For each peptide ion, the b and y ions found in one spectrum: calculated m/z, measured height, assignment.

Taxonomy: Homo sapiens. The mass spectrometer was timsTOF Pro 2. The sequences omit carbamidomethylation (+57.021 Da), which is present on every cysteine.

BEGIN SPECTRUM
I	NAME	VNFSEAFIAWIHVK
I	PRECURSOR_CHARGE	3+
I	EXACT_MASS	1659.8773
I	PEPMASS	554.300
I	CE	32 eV
383.240 | 522 = y3
448.219 | 435 = b4
496.324 | 478 = y4
682.404 | 1000 = y5
753.441 | 602 = y6
795.367 | 638 = b7
866.525 | 515 = y7
1013.593 | 435 = y8
1300.705 | 65 = y11
END SPECTRUM

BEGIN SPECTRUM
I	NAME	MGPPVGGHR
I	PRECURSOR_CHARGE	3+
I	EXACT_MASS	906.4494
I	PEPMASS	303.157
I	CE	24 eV
286.122 | 764 = b3
311.675 | 1000 = y6^2
369.199 | 315 = y3
426.221 | 709 = y4
525.289 | 552 = y5
622.342 | 982 = y6
END SPECTRUM

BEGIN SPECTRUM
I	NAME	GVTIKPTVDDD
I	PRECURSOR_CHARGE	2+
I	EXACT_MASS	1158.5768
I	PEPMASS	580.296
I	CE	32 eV
249.072 | 1000 = y2
463.167 | 386 = y4
661.268 | 535 = y6
789.362 | 822 = y7
796.493 | 614 = b8
902.447 | 277 = y8
911.520 | 594 = b9
1003.494 | 693 = y9
END SPECTRUM

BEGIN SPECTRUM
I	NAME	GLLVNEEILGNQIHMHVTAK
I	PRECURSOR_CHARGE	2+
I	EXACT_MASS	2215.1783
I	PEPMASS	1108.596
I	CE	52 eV
284.197 | 1000 = b3
418.266 | 694 = y4
555.325 | 279 = y5
626.351 | 604 = b6
686.365 | 514 = y6
755.393 | 450 = b7
823.424 | 487 = y7
868.477 | 567 = b8
936.508 | 514 = y8
981.562 | 685 = b9
1235.631 | 729 = y11
END SPECTRUM

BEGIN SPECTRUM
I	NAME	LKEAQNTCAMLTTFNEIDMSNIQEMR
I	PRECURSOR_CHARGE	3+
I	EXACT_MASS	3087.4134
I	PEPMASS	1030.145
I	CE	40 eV
306.159 | 459 = y2
435.202 | 433 = y3
563.261 | 320 = y4
630.807 | 510 = b11^2
676.345 | 320 = y5
681.331 | 583 = b12^2
683.310 | 624 = y11^2
740.332 | 593 = y12^2
785.415 | 247 = b7
790.388 | 155 = y6
805.389 | 711 = b14^2
813.866 | 454 = y13^2
862.411 | 309 = b15^2
877.420 | 1000 = y7
914.914 | 531 = y15^2
926.932 | 686 = b16^2
945.446 | 516 = b8
971.456 | 521 = y16^2
983.474 | 938 = b17^2
1008.460 | 495 = y8
1040.988 | 897 = b18^2
1106.508 | 237 = b19^2
1123.487 | 536 = y9
1147.523 | 165 = b10
1150.024 | 263 = b20^2
1152.510 | 165 = y19^2
1203.034 | 624 = y20^2
1236.571 | 325 = y10
1260.055 | 361 = y21^2
1260.608 | 325 = b11
1263.587 | 485 = b22^2
1327.617 | 521 = b23^2
1361.655 | 144 = b12
1462.703 | 247 = b13
1488.172 | 46 = y25^2
1626.725 | 186 = y13
END SPECTRUM

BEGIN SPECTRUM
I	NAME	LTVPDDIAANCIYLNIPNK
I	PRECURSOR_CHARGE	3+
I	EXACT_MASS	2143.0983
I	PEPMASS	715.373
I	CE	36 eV
261.156 | 686 = y2
358.208 | 409 = y3
411.260 | 235 = b4
431.245 | 383 = y7^2
471.293 | 466 = y4
526.287 | 227 = b5
567.802 | 295 = y9^2
585.336 | 557 = y5
624.824 | 356 = y10^2
641.314 | 519 = b6
698.420 | 917 = y6
752.403 | 258 = y13^2
754.398 | 614 = b7
825.435 | 379 = b8
861.483 | 1000 = y7
896.472 | 227 = b9
915.956 | 542 = y16^2
965.491 | 303 = y17^2
974.567 | 337 = y8
1010.515 | 189 = b10
1134.598 | 182 = y9
1170.546 | 439 = b11
1283.630 | 148 = b12
1319.678 | 178 = y11
1390.715 | 235 = y12
END SPECTRUM

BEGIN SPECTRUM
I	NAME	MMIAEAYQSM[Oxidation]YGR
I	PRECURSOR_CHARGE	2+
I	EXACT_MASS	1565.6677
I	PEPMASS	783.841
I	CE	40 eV
263.088 | 362 = b2
376.172 | 455 = b3
395.204 | 286 = y3
447.209 | 424 = b4
542.239 | 339 = y4
576.252 | 165 = b5
629.271 | 1000 = y5
647.289 | 312 = b6
757.330 | 665 = y6
810.352 | 317 = b7
920.393 | 723 = y7
938.411 | 156 = b8
991.430 | 571 = y8
1025.443 | 205 = b9
1120.473 | 598 = y9
1191.510 | 509 = y10
1304.594 | 259 = y11
1335.542 | 40 = b11
1435.634 | 49 = y12
END SPECTRUM

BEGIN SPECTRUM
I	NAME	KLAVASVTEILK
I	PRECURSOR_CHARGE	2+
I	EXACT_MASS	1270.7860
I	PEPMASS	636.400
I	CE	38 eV
147.113 | 36 = y1
242.186 | 343 = b2
260.197 | 223 = y2
313.223 | 478 = b3
373.281 | 398 = y3
412.292 | 530 = b4
483.329 | 267 = b5
502.324 | 259 = y4
570.361 | 386 = b6
603.371 | 418 = y5
669.429 | 299 = b7
702.440 | 187 = y6
770.477 | 518 = b8
789.472 | 785 = y7
860.509 | 980 = y8
899.520 | 984 = b9
959.577 | 693 = y9
1012.604 | 191 = b10
1030.614 | 1000 = y10
1125.688 | 163 = b11
1143.698 | 203 = y11
END SPECTRUM